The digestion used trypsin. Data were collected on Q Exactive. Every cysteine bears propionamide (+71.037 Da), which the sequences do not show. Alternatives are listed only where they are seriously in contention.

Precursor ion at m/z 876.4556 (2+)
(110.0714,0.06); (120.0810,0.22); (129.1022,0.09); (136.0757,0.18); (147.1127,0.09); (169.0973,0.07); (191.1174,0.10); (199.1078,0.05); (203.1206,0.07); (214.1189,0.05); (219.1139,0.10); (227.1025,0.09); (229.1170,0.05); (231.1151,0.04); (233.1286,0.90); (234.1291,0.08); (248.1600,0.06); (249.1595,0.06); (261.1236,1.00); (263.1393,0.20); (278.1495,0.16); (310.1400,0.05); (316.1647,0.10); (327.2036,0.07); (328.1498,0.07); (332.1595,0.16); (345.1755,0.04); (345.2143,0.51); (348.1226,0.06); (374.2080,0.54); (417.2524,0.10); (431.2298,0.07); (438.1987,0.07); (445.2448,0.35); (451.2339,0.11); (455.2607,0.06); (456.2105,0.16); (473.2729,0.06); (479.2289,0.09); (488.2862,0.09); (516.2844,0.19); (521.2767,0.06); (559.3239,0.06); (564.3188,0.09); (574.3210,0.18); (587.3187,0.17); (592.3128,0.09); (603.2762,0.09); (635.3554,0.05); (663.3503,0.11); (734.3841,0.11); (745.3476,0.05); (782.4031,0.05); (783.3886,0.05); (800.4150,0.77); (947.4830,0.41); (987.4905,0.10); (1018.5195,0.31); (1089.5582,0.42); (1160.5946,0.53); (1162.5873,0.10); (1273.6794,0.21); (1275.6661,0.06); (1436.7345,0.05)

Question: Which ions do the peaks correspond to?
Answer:
147.1127	y1 +K
248.1600	y2 +T
345.2143	y3 +P
473.2729	y4 +Q
574.3210	y5 +T
800.4150	y7 +PE
947.4830	y8 +F
1018.5195	y9 +A
1089.5582	y10 +A
1160.5946	y11 +A
1273.6794	y12 +L
1436.7345	y13 +Y
219.1139	b2 +FA
316.1647	b3 +P
479.2289	b4 +Y
592.3128	b5 +L
663.3503	b6 +A
734.3841	b7 +A
129.1022	y1-H2O
327.2036	y3-H2O
455.2607	y4-H2O
782.4031	y7-H2O
783.3886	y7-NH3
191.1174	a2
451.2339	a4
564.3188	a5
635.3554	a6
169.0973	internal AP
199.1078	internal PT
214.1189	internal AAA
227.1025	internal PE
233.1286	internal PY-CO
261.1236	internal PY
310.1400	internal PET-H2O
328.1498	internal PET
332.1595	internal APY
374.2080	internal PYL
445.2448	internal APYL
456.2105	internal PETQ
516.2844	internal PYLAA
587.3187	internal PYLAAA
120.0810	Imm-F
136.0757	Imm-Y

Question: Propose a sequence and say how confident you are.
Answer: FAPYLAAAFPETQPTK (prob. 0.99)

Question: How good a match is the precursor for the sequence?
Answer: +2.1 ppm, based on a calculated m/z of 876.4538.